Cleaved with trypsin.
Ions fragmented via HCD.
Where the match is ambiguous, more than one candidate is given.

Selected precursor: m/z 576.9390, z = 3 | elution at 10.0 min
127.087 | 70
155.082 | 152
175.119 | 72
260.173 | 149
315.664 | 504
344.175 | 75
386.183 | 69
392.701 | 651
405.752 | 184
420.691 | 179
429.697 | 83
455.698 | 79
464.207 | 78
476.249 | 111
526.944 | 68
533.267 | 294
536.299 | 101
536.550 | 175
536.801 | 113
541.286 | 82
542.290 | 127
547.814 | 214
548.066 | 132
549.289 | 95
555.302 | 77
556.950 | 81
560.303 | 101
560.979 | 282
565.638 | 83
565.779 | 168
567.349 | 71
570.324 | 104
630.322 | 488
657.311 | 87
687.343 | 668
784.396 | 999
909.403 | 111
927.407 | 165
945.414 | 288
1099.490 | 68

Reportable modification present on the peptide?
Yes; methylation on R17.

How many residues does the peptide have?
Length: 17 residues.

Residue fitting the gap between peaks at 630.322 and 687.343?
The residue mass of glycine (G) is 57.021, which matches the gap of 57.021.

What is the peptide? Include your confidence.
GPHHLDNSSPGPGSEAR[Methyl] [highly likely]

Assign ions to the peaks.
260.173 -> y2 | 476.249 -> y4 | 533.267 -> y5 | 630.322 -> y6 | 315.664 -> y6²⁺ | 687.343 -> y7 | 344.175 -> y7²⁺ | 784.396 -> y8 | 392.701 -> y8²⁺ | 155.082 -> b2 | 657.311 -> b6 | 386.183 -> b7²⁺ | 429.697 -> b8²⁺ | 945.414 -> b9 | 1099.490 -> b11 | 420.691 -> b8-H2O²⁺ | 927.407 -> b9-H2O | 464.207 -> b9-H2O²⁺ | 127.087 -> a2

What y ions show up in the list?
y2, y4, y5, y6, y7 and y8.

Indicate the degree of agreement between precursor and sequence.
theoretical_mz=576.9398; error=-1.4 ppm.